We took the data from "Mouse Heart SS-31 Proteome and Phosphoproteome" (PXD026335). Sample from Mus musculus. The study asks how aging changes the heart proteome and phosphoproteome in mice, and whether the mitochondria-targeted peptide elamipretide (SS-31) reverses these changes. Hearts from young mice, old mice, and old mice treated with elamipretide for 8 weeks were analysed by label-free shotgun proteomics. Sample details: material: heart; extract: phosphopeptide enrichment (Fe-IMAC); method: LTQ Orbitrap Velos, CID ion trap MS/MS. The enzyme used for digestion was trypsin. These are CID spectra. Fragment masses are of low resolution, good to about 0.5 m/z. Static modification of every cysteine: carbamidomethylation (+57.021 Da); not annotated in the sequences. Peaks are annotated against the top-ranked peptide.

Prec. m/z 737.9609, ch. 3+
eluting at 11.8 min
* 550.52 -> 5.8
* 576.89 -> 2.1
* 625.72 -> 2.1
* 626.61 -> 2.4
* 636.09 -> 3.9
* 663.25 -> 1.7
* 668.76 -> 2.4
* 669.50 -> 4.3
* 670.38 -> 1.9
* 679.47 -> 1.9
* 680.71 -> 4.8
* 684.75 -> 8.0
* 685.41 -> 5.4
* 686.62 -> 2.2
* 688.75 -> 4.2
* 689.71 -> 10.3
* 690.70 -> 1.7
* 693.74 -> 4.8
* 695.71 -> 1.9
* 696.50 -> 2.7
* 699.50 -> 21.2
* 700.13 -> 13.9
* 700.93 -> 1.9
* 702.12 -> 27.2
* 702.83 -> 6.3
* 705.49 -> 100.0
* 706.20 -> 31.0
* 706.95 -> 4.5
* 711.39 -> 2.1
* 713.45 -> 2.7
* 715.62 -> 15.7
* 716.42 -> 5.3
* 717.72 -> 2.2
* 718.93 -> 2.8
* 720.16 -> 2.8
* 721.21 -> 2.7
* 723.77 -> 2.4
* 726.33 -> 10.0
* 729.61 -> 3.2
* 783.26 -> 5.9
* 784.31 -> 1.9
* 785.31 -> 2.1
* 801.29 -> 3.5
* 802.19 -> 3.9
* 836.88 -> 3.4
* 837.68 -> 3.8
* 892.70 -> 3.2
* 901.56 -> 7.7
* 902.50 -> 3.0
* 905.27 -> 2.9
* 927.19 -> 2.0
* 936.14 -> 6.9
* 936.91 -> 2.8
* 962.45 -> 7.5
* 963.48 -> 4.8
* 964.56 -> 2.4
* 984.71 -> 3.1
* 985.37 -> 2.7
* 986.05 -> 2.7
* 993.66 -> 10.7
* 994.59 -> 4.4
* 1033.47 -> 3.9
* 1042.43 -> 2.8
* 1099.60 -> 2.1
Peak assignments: none
Sequence: not identified
Observed mass: 2210.861 Da